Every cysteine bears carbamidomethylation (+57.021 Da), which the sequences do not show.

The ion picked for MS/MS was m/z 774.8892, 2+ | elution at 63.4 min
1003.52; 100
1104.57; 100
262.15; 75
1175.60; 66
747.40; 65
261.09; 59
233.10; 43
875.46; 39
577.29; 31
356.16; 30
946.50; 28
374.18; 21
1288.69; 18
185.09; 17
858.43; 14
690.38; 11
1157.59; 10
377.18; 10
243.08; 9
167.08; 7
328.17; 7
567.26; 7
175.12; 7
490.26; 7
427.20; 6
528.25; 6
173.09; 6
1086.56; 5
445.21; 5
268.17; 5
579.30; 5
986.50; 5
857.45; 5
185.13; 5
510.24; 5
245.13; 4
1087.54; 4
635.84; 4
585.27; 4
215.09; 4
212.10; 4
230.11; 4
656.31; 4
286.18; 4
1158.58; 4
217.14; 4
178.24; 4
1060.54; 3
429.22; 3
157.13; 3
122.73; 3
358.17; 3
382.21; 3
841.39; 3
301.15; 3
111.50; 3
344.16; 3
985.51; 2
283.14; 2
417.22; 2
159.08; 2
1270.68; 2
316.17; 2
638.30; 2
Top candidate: EMLATGAQGLSLDSR
Estimated confidence: 99%
Mods: none | Elemental formula: C63H109N19O24S | Calculated mass: 1547.7614 Da | Mass error: +1.6 ppm | Matched intensity: 92% | Bonds covered: 13 of 14 | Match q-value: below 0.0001 | Precursor neutral mass: 1547.764 Da | Order taken from the database: E1-M2
Fragment annotation:
* 175.12 = y1
* 262.15 = y2
* 377.18 = y3
* 490.26 = y4
* 577.29 = y5
* 690.38 = y6
* 747.40 = y7
* 875.46 = y8
* 946.50 = y9
* 1003.52 = y10
* 1104.57 = y11
* 1175.60 = y12
* 1288.69 = y13
* 261.09 = b2
* 374.18 = b3
* 445.21 = b4
* 857.45 = y8-H2O
* 858.43 = y8-NH3
* 429.22 = y8-H2O 2+
* 985.51 = y10-H2O
* 986.50 = y10-NH3
* 1086.56 = y11-H2O
* 1087.54 = y11-NH3
* 1157.59 = y12-H2O
* 1158.58 = y12-NH3
* 579.30 = y12-H2O 2+
* 1270.68 = y13-H2O
* 635.84 = y13-H2O 2+
* 243.08 = b2-H2O
* 356.16 = b3-H2O
* 427.20 = b4-H2O
* 528.25 = b5-H2O
* 585.27 = b6-H2O
* 656.31 = b7-H2O
* 841.39 = b9-H2O
* 233.10 = a2
* 417.22 = a4
* 157.13 = int. LA-CO
* 159.08 = int. TG
* 173.09 = int. AT
* 185.13 = int. LA
* 212.10 = int. ATG-H2O
* 217.14 = int. ML-CO
* 230.11 = int. ATG
* 245.13 = int. ML
* 268.17 = int. LAT-H2O
* 286.18 = int. LAT
* 301.15 = int. ATGA
* 316.17 = int. MLA
* 358.17 = int. TGAQ

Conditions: Sample source (organism): Moorella thermoacetica ATCC 39073. Digestion was done with trypsin. The instrument was Orbitrap Fusion Lumos, and the fragmentation method was HCD.